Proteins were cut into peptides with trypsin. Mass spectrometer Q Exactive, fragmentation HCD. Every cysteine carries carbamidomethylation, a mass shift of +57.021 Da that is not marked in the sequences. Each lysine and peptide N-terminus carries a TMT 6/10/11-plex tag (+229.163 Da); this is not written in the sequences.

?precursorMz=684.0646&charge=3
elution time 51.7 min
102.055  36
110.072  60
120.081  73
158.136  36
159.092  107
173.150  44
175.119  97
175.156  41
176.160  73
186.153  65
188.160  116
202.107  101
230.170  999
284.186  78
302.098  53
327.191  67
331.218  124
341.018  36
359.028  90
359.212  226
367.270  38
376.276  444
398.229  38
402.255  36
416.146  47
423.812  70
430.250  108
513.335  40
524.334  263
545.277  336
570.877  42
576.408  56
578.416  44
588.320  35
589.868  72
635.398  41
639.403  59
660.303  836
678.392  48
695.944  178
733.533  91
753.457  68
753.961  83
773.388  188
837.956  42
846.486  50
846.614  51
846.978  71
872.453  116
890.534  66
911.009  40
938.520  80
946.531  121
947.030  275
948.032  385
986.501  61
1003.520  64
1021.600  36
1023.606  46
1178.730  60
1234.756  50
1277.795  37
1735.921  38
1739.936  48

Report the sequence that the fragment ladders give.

In neutral form, the 3+ precursor at m/z 684.0646 has a mass of 2049.172 Da.

y-ion ladder, read starting at the C-terminus, from H2O plus a proton (19.018):
y1 376.276: +357.258 = K(+229.16)
y2 733.533: +357.257 = K(+229.16)
y3 846.614: +113.081 = L/I
y 1178.730: +332.116 = a gap that this step does not resolve
y 1277.795: +99.065 = V
Subtracting the last y ion from MH+: 772.38 = a gap that this step does not resolve

Series: b; read from: N-terminus; start: a proton (1.007):
b1 359.212: +358.205 = E with the terminal +229.16
b2 430.250: +71.038 = A
b3 545.277: +115.027 = D
b4 660.303: +115.026 = D
b5 773.388: +113.085 = L/I
b6 872.453: +99.065 = V
b7 986.501: +114.048 = N

Given the precursor mass, the b ion at 986.501 and the y ion at 846.614 break bonds that are 218.07 apart: a gap that could be A + M(+15.99), or M + S

These singly charged ions give only part of the sequence: EADDLVN{218.07}LKK. Leu and Ile weigh the same, so both are written L.

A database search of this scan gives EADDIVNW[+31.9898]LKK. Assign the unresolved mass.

218.07 Da is W[+31.9898], whose residues add up to 218.069.
The peptide's calculated mass is 2049.171 Da.

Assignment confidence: probable, 90%
Peak annotations: y1 = 376.276, y2 = 733.533, y2(2+) = 367.270, y3 = 846.614, y3(2+) = 423.812, y5 = 1178.730, y5(2+) = 589.868, y6 = 1277.795, y6(2+) = 639.403, y7(2+) = 695.944, y8(2+) = 753.457, y10(2+) = 846.486, b1 = 359.212, b2 = 430.250, b3 = 545.277, b4 = 660.303, b5 = 773.388, b6 = 872.453, b7 = 986.501, b10(2+) = 837.956, y4-NH3(2+) = 524.334, a1 = 331.218, a2 = 402.255, precursor-NH3(3+) = 678.392, int. ADD = 302.098, imm. E = 102.055, imm. W = 159.092, tag ion = 230.170, y8(2+)+i = 753.961